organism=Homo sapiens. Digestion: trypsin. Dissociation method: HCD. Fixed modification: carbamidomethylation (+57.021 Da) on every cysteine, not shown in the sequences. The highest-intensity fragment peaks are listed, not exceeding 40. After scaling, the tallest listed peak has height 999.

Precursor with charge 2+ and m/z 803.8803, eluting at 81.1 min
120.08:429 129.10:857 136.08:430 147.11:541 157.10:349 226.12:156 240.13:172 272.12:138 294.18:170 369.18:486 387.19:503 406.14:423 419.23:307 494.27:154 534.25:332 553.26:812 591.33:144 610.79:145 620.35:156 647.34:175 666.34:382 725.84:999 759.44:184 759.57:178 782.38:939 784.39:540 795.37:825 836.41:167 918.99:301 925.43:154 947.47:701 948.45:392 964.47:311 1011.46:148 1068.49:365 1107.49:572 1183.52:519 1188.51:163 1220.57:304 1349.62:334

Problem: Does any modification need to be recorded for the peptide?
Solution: Yes, this peptide carries carbamylation on the N-terminus.

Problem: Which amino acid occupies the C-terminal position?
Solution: Lysine, symbol K.

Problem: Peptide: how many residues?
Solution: It has 13 residues.

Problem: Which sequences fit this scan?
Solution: (+43.01)-LTELCYHLDANSK [firm, 99%]

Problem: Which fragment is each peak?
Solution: 725.84 -> y12²⁺ | 129.10 -> a1 | 795.37 -> precursor-NH3²⁺ | 947.47 -> y8 | 1107.49 -> y9 | 147.11 -> y1 | 784.39 -> y7 | 387.19 -> b3 | 369.18 -> b3-H2O | 136.08 -> Imm-Y | 157.10 -> b1 | 1349.62 -> y11 | 534.25 -> y5 | 419.23 -> y4 | 1220.57 -> y10 | 647.34 -> y6 | 240.13 -> b2-H2O | 610.79 -> y10²⁺

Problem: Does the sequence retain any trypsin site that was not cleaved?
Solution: No.

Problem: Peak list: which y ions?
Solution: y1, y4, y5, y6, y7, y8, y9, y10, y11 and y12.

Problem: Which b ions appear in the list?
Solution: b1 and b3.